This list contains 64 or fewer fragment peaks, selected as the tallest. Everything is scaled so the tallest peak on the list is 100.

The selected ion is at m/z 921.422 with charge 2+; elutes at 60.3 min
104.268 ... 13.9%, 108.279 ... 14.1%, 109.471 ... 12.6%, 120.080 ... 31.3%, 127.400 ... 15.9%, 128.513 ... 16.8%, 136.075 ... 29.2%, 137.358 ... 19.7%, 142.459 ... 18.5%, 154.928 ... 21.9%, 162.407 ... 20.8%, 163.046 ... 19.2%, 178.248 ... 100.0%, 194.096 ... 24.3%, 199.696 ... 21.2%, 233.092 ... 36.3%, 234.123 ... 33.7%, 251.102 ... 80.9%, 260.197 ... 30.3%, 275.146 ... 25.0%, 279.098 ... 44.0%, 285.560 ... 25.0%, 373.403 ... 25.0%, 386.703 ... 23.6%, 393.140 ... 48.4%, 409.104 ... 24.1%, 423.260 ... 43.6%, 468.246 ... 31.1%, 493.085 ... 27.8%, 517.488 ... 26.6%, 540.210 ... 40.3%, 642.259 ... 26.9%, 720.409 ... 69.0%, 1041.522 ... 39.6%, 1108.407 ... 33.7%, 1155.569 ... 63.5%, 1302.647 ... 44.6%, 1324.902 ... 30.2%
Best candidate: DYNFFNSTDW[+15.9949]LYLK
Estimated probability: 0.70
Ions assigned: 120.080 -> Imm-F, 136.075 -> Imm-Y, 251.102 -> a2, 260.197 -> y2, 279.098 -> b2, 393.140 -> b3, 423.260 -> y3, 540.210 -> b4, 1041.522 -> y8, 1155.569 -> y9, 1302.647 -> y10

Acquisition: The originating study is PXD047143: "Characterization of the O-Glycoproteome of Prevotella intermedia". The sample is from Prevotella intermedia ATCC 25611 = DSM 20706. The proteins underwent trypsin digestion. What were the spectra measured on? Orbitrap Fusion Lumos.